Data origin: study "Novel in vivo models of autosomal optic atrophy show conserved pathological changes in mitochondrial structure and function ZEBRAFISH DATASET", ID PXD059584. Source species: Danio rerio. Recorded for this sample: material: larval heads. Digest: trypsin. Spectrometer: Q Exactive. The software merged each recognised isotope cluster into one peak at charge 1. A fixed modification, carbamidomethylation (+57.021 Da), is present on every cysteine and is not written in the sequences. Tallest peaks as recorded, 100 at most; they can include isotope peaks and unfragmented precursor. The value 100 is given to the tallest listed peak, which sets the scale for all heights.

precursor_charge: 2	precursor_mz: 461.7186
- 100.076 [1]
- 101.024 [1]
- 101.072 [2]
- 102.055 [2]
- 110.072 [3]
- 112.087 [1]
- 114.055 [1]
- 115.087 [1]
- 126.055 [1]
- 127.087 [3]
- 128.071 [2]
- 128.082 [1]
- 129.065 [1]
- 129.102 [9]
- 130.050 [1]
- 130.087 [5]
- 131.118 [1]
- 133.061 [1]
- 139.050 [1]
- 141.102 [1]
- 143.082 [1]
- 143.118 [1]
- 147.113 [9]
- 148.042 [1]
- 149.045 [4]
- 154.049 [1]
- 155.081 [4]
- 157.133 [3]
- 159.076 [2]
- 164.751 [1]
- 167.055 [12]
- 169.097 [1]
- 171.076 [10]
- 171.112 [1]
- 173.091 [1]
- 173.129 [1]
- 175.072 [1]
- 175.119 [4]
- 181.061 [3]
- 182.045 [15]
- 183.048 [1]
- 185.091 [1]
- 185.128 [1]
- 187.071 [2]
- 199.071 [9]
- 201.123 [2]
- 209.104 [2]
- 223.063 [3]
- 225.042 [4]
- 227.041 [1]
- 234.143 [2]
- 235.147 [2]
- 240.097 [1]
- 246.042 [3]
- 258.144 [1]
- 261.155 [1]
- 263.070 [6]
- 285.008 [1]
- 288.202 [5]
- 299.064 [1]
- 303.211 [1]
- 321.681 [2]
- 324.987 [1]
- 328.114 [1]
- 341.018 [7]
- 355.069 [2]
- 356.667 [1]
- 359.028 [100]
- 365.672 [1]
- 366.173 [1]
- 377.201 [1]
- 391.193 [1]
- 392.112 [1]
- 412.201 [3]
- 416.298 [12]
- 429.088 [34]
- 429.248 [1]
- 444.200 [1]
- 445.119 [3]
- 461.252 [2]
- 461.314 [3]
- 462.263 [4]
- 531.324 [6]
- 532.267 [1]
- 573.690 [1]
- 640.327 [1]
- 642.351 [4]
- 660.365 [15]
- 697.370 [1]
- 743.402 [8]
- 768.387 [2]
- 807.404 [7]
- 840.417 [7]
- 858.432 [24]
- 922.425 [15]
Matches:
#1 DM[+15.9949]EDLRK, probability 99%
Modified residues: oxidation on M2 | Precursor mass error: +0.1 ppm | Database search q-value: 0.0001 | Protein match: Apolipoprotein A-Ib (apoa1b, A0A0R4IKF0) | Position in protein: 105-111 | Taxon: Danio rerio | Measured neutral mass: 921.423 Da
Fragment ions:
147.113	y(1) +K
303.211	y(2) +R
416.298	y(3) +L
531.324	y(4) +D
660.365	y(5) +E
807.404	y(6) +M[+15.9949]
263.070	b(2) +DM[+15.9949]
392.112	b(3) +E
129.102	y(1)-H2O
130.087	y(1)-NH3
642.351	y(5)-H2O
321.681	y(5)-H2O++
743.402	y(6)-CH4SO
199.071	b(2)-CH4SO
328.114	b(3)-CH4SO
922.425	precursor
102.055	immonium E
112.087	immonium R-NH3